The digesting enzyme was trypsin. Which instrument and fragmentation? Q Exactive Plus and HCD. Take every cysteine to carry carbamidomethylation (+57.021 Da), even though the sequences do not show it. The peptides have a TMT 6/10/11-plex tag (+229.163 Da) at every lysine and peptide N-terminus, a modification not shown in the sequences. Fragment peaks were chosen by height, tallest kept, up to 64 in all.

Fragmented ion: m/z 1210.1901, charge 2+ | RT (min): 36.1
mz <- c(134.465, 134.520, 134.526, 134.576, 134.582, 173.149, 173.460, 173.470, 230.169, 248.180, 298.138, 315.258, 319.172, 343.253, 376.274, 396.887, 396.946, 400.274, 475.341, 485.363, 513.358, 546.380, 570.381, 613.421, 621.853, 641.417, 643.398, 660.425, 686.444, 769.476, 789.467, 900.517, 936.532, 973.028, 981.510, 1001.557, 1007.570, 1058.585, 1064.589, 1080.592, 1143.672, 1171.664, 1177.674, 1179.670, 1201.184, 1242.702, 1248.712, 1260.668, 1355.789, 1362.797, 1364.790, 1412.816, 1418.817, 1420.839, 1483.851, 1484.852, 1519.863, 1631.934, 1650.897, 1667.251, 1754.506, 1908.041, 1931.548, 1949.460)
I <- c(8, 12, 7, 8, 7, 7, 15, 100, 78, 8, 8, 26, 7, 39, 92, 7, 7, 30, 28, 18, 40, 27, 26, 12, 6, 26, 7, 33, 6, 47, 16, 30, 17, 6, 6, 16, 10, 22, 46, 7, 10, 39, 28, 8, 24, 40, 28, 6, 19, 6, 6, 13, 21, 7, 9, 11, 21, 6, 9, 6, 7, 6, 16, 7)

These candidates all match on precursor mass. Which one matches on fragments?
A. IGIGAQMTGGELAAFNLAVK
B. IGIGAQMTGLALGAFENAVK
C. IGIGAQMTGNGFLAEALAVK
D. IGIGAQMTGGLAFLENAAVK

B
b and y ions that find a matching peak: 15 for A, 27 for B, 15 for C and 15 for D.

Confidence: 99%
Fragment ions:
230.17	intact tag
315.26	a1+
343.25	b1+
376.27	y1+
400.27	b2+
475.34	y2+
485.36	a3+
513.36	b3+
546.38	y3+
570.38	b4+
613.42	a5+
641.42	b5+
643.40	y4-NH3+
660.43	y4+
769.48	b6+
789.47	y5+
900.52	b7+
936.53	y6+
1001.56	b8+
1007.57	y7+
1058.59	b9+
1064.59	y8+
1143.67	a10+
1171.66	b10+
1177.67	y9+
1201.18	parent-H2O++
1242.70	b11+
1248.71	y10+
1355.79	b12+
1412.82	b13+
1418.82	y12+
1483.85	b14+
1484.85	b14+ 13C
1519.86	y13+
1650.90	y14+